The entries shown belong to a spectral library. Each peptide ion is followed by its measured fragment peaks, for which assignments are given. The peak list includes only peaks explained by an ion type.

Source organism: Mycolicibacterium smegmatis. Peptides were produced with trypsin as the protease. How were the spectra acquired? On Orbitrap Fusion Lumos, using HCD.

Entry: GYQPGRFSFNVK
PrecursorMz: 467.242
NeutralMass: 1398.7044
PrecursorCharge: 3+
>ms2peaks
129.102|0.13 [y1-H2O]
130.086|0.14 [y1-NH3]
136.075|0.50 [immonium Y]
147.112|0.22 [y1]
193.096|1.00 [a2]
221.091|0.17 [b2]
246.180|0.11 [y2]
262.118|0.02 [int FN]
292.127|0.02 [int YQ]
360.221|0.02 [y3]
395.187|0.06 [b7-NH3(2+)]
403.700|0.13 [b7(2+)]
477.759|0.05 [y8(2+)]
526.285|0.98 [y9(2+)]
581.309|0.29 [y10-H2O(2+)]
581.804|0.44 [y10-NH3(2+)]
590.314|0.15 [y10(2+)]
692.347|0.05 [int PGRFSF]
741.388|0.05 [y6]
789.361|0.02 [b7-NH3]
806.390|0.26 [b7]
END
Confidence: 0.99

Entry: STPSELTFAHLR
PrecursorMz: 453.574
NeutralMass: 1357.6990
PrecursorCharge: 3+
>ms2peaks
120.080|0.24 [immonium F]
161.091|0.47 [a2]
175.118|0.28 [y1]
189.086|0.56 [b2]
213.133|0.23 [y3(2+)]
217.081|0.37 [int SE]
248.651|0.10 [y4(2+)]
288.203|0.20 [y2]
296.123|0.29 [int PSE-H2O]
314.133|0.27 [int PSE]
330.164|0.11 [int SEL]
372.710|0.19 [y6(2+)]
390.879|0.35 [y10(3+)]
425.260|0.29 [y3]
429.251|0.19 [y7(2+)]
496.297|0.52 [y4]
537.288|0.24 [y9(2+)]
585.810|0.13 [y10(2+)]
643.365|0.53 [y5]
744.411|1.00 [y6]
857.494|0.33 [y7]
986.535|0.12 [y8]
1073.568|0.22 [y9]
END
Confidence: 0.99

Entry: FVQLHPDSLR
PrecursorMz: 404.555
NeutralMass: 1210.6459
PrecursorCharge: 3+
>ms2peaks
120.080|1.00 [immonium F]
175.118|0.15 [y1]
219.148|0.50 [a2]
228.133|0.12 [int VQ]
251.150|0.12 [int LH]
294.159|0.08 [y5(2+)]
362.689|0.17 [y6(2+)]
375.234|0.23 [y3]
379.206|0.08 [int QLH]
474.255|0.06 [y8-H2O(2+)]
474.751|0.18 [y8-NH3(2+)]
490.261|0.08 [y4]
532.795|0.07 [y9(2+)]
587.312|0.98 [y5]
724.370|0.22 [y6]
837.455|0.09 [y7]
END
Confidence: 0.99